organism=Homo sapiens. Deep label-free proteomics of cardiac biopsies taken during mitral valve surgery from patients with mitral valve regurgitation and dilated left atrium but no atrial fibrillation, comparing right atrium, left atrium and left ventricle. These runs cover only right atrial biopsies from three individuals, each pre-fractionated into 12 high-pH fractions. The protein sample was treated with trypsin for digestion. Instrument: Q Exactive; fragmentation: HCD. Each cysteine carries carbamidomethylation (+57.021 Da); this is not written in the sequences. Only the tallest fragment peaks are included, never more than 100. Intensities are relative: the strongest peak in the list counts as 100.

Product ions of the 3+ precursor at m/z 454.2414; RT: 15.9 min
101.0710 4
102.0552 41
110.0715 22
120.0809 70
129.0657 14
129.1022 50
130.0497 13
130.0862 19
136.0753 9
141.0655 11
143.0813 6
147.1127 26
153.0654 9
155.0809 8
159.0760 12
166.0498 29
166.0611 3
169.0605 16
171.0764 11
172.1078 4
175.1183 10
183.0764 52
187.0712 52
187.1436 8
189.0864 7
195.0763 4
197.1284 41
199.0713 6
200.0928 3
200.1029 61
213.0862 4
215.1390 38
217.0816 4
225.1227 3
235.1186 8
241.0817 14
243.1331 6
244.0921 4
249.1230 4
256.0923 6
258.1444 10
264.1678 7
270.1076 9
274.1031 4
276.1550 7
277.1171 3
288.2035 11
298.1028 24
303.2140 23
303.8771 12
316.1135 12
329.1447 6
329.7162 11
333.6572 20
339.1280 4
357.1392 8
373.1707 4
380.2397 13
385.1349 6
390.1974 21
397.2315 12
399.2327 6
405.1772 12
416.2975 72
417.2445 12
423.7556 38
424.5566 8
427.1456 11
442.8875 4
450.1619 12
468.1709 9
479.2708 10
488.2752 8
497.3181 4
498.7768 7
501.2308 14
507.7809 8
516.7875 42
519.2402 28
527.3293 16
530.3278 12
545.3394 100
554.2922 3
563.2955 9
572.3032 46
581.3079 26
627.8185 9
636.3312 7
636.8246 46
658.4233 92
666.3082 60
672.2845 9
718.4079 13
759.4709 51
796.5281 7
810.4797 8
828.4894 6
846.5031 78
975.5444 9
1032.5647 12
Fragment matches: 147.1127 = y1 +K, 303.2140 = y2 +R, 416.2975 = y3 +I, 545.3394 = y4 +E, 658.4233 = y5 +L, 329.7162 = y5++, 759.4709 = y6 +T, 380.2397 = y6++, 846.5031 = y7 +S, 423.7556 = y7++, 975.5444 = y8 +E, 488.2752 = y8++, 1032.5647 = y9 +G, 516.7875 = y9++, 581.3079 = y10++ +E, 200.1029 = b2 +AQ, 329.1447 = b3 +E, 129.1022 = y1-H2O, 130.0862 = y1-NH3, 527.3293 = y4-H2O, 264.1678 = y4-H2O++, 828.4894 = y7-H2O, 479.2708 = y8-H2O++, 507.7809 = y9-H2O++, 572.3032 = y10-H2O++, 636.3312 = y11-H2O++, 636.8246 = y11-NH3++, 183.0764 = b2-NH3, 172.1078 = a2, 159.0760 = int(EG-CO), 169.0605 = int(EG-H2O), 171.0764 = int(ST-H2O), 187.0712 = int(EG), 187.1436 = int(TL-CO), 189.0864 = int(ST), 197.1284 = int(TL-H2O), 199.0713 = int(ES-H2O), 215.1390 = int(TL), 217.0816 = int(ES), 225.1227 = int(LE-H2O), 243.1331 = int(LE), 256.0923 = int(GES-H2O), 274.1031 = int(GES), 298.1028 = int(EGE-H2O), 316.1135 = int(EGE), 399.2327 = int(EIR), 101.0710 = imm. Q, 102.0552 = imm. E
Candidate: AQEGESTLEIRK (confidence 99%)
Molecular formula: C56H97N17O22
Calculated mass: 1359.6994 Da
Precursor mass error: +2.2 ppm
Matched intensity: 67%
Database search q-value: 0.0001
Protein: Transforming acidic coiled-coil-containing protein 2 (TACC2, O95359)
Taxon: Homo sapiens
Stretches of unproven order: A1-Q2